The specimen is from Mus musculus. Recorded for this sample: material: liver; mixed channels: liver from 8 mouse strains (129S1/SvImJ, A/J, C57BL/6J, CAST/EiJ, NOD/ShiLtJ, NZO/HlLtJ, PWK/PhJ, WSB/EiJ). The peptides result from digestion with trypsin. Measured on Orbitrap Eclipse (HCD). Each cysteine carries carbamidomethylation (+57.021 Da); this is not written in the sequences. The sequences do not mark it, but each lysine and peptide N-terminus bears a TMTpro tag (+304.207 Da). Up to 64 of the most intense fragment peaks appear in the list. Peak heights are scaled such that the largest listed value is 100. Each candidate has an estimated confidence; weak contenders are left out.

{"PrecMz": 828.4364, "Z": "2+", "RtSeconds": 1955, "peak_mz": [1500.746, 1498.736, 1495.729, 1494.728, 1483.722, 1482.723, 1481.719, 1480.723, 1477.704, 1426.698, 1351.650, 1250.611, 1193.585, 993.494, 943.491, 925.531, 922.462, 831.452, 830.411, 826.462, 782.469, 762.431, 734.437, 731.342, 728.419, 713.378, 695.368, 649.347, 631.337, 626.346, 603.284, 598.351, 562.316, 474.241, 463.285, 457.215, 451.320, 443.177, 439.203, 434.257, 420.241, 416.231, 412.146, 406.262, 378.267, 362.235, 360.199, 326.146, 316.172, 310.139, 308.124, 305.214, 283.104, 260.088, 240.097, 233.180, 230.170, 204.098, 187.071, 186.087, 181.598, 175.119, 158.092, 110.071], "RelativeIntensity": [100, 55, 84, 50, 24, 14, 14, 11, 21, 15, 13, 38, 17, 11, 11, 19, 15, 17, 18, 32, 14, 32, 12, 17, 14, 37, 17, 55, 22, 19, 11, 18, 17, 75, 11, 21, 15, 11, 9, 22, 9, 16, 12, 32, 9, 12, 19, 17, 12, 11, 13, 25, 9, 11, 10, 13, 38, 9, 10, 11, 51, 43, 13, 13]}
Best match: TGYSLVQENGQR, 0.99
Mods: only the fixed ones | Chemical formula: C64[13C]7H115N19[15N]2O24 | Monoisotopic mass: 1654.8599 Da | Precursor mass error: -1.0 ppm | Matched intensity: 36% | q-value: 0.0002 | From protein: APOBEC1 complementation factor (A1cf, Q5YD48) | Location: 27-38 | Residues whose order the peaks leave open: G10-Q11
Peak annotations:
y1-NH3 158.092
y1 175.119
whole tag 305.214
int. GYS 308.124
y3 360.199
a1 378.267
b1 406.262
y4-NH3 457.215
b2 463.285
y4 474.241
a3 598.351
y5 603.284
b3 626.346
b4-H2O 695.368
b4 713.378
y6 731.342
b5 826.462
y7 830.411
b6 925.531
y8 943.491
y10 1193.585
y11 1250.611